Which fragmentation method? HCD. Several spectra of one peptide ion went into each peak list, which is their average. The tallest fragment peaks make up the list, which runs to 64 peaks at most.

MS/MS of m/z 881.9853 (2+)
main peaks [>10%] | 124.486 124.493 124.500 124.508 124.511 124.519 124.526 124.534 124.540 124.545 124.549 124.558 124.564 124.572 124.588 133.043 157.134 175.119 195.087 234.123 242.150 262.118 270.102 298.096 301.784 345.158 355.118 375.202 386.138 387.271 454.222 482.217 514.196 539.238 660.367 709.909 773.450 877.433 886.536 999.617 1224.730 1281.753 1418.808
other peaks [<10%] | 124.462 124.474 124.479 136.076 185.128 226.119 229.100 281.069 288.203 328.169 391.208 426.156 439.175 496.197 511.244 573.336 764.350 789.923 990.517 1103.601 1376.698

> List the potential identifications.
- AIC(cam)HGPQLLISADVIR, 99%

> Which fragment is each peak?
m/z 175.12: y1
m/z 288.20: y2
m/z 387.27: y3
m/z 573.34: y5
m/z 660.37: y6
m/z 773.45: y7
m/z 886.54: y8
m/z 999.62: y9
m/z 1224.73: y11
m/z 1281.75: y12
m/z 1418.81: y13
m/z 709.91: y13(2+)
m/z 789.92: y14(2+)
m/z 185.13: b2
m/z 345.16: b3
m/z 482.22: b4
m/z 539.24: b5
m/z 764.35: b7
m/z 877.43: b8
m/z 990.52: b9
m/z 1103.60: b10
m/z 1376.70: b13
m/z 157.13: a2
m/z 454.22: a4
m/z 511.24: a5
m/z 195.09: int(HG)
m/z 226.12: int(PQ)
m/z 242.15: int(QL)
m/z 270.10: int(C(cam)H-CO)
m/z 298.10: int(C(cam)H)
m/z 355.12: int(C(cam)HG)
m/z 133.04: C(cam) immonium

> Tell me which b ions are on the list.
b2, b3, b4, b5, b7, b8, b9, b10 and b13.